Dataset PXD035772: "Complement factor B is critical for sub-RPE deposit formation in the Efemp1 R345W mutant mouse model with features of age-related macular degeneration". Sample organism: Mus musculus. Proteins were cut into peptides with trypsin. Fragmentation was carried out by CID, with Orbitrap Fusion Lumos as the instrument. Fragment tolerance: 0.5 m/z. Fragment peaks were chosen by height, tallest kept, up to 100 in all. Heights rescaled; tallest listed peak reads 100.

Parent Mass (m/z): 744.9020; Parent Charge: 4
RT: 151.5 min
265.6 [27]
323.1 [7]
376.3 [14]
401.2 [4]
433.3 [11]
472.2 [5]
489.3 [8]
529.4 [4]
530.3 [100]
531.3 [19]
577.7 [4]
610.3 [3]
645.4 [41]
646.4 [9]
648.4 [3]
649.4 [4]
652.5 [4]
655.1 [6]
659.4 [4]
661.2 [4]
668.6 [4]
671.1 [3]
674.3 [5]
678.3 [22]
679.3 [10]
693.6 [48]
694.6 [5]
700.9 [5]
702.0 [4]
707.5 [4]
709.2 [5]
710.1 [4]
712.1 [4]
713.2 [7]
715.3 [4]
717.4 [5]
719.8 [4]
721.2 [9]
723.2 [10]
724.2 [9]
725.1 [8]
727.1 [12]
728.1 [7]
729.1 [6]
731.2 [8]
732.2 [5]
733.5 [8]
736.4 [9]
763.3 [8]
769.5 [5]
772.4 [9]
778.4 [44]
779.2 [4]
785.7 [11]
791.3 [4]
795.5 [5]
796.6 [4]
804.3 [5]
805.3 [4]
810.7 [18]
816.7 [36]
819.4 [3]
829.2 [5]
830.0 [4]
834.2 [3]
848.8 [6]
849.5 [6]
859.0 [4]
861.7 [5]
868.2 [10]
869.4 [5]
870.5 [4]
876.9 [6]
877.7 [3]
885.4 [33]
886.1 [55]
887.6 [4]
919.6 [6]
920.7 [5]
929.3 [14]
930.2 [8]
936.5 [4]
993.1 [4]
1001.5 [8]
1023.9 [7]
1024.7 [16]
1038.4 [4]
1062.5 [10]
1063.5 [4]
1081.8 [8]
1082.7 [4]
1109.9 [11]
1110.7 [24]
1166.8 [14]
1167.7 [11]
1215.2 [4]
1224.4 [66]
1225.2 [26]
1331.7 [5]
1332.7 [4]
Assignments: [(376.3, "y1 +K[TMT6plex]"), (433.3, "y2 +G"), (530.3, "y3 +P"), (265.6, "y3++"), (645.4, "y4 +D"), (693.6, "b10++"), (785.7, "b12++ +PS"), (885.4, "b14++ +SI"), (929.3, "b15++ +S"), (1081.8, "b17++ +W[Trp->Kynurenin]D"), (1166.8, "b19++ +GL"), (1224.4, "b20++ +D"), (531.3, "y3 isotope"), (646.4, "y4 isotope")]
Possible peptides:
#1 [TMT6plex]-VLTPTQVM[Oxidation]NRPSSISW[Trp->Kynurenin]DGLDPGK[TMT6plex] | 0.75
#2 [TMT6plex]-VLTPTQVMNRP[Oxidation]SSISW[Trp->Kynurenin]DGLDPGK[TMT6plex] | 0.05
#3 [TMT6plex]-VLTP[Oxidation]TQVMNRPSSISW[Trp->Kynurenin]DGLDPGK[TMT6plex] | 0.05
The doubt is over which residue is modified.
Protein match: Phosphatidylethanolamine-binding protein 1 (Pebp1, P70296)
Observed mass: 2975.579 Da